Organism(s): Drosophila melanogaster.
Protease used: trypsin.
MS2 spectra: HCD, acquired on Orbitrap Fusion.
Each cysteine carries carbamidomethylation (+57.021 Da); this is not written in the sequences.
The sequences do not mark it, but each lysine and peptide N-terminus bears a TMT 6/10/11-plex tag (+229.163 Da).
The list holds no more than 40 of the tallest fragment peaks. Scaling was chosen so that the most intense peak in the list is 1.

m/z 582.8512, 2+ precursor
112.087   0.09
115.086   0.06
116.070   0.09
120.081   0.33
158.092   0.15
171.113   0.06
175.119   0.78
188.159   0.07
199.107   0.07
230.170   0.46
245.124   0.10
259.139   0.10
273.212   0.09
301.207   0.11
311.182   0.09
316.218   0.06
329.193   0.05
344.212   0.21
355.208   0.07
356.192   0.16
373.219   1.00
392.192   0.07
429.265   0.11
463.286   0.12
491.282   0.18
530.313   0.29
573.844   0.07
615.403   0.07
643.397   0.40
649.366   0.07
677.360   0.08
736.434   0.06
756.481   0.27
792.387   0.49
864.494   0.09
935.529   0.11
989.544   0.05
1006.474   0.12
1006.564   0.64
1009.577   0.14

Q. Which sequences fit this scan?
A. AQTLLFSR
Assignment confidence: near certain, 99%

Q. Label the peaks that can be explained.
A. {"112.09": "imm. R-NH3", "120.08": "imm. F", "158.09": "y1-NH3", "175.12": "y1", "230.17": "intact tag", "245.12": "y2-NH3", "273.21": "a1", "301.21": "b1", "392.19": "y3-NH3", "429.27": "b2", "530.31": "b3", "573.84": "parent-H2O++", "615.40": "a4", "643.40": "b4", "736.43": "y6", "756.48": "b5", "864.49": "y7"}

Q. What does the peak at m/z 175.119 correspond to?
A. m/z 175.119 represents y1, namely the last residue (R), charge 1+.

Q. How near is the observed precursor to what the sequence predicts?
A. The calculated m/z equals 582.8506; accordingly, the error equals +1.1 ppm.

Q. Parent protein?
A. Inwardly rectifying potassium channel 1, isoform F (Irk1, A0A0B4KH86), residues 299 to 306 (shared; other genes: 2).